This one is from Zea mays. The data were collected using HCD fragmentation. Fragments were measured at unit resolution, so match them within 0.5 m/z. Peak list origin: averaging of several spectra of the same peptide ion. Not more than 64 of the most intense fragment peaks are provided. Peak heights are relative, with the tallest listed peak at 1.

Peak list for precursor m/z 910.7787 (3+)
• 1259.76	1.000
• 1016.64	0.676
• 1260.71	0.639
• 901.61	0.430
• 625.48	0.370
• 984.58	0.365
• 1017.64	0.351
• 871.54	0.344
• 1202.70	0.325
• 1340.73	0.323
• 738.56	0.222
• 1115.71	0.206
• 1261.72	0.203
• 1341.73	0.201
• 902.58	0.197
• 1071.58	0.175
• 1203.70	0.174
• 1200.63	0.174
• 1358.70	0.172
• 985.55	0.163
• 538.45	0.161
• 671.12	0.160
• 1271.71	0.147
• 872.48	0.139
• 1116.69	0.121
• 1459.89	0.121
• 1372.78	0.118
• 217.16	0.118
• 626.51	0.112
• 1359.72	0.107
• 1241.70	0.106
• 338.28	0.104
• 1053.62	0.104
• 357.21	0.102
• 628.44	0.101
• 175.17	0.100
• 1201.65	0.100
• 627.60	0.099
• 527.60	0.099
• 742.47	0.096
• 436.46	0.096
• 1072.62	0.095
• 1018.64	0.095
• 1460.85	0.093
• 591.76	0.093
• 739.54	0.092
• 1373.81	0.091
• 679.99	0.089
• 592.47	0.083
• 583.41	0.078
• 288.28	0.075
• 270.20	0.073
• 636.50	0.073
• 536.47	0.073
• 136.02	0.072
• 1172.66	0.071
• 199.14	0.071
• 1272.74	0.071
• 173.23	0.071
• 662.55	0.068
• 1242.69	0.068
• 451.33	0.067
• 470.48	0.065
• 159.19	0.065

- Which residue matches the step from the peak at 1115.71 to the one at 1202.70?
  It works out to 86.99, which fits serine (S) (residue mass 87.03).

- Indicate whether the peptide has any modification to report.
  No modification to report.

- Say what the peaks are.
  175.17  y1
338.28  y2
436.46  b7(2+)
536.47  b9(2+)
538.45  y4
625.48  y5
626.51  y5 13C
628.44  b5
636.50  b11(2+)
671.12  b12-H2O(2+)
679.99  b12(2+)
738.56  y6
739.54  y6 13C
742.47  b6
871.54  b7
872.48  b7 13C
901.61  y7
902.58  y7 13C
984.58  b8
985.55  b8 13C
1016.64  y8
1017.64  y8 13C
1053.62  b9-H2O or b19(2+)
1071.58  b9
1072.62  b9 13C
1115.71  y9
1172.66  a10
1200.63  b10
1201.65  b10 13C
1202.70  y10
1203.70  y10 13C
1241.70  y11-H2O
1259.76  y11
1260.71  y11 13C
1271.71  b11
1272.74  b11 13C
1340.73  b12-H2O
1341.73  b12-H2O 13C
1358.70  b12
1359.72  b12 13C
1372.78  y12
1373.81  y12 13C
1459.89  y13
1460.85  y13 13C

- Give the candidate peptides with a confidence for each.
  VRENENELSEASIGSVDYISSLYR (0.99)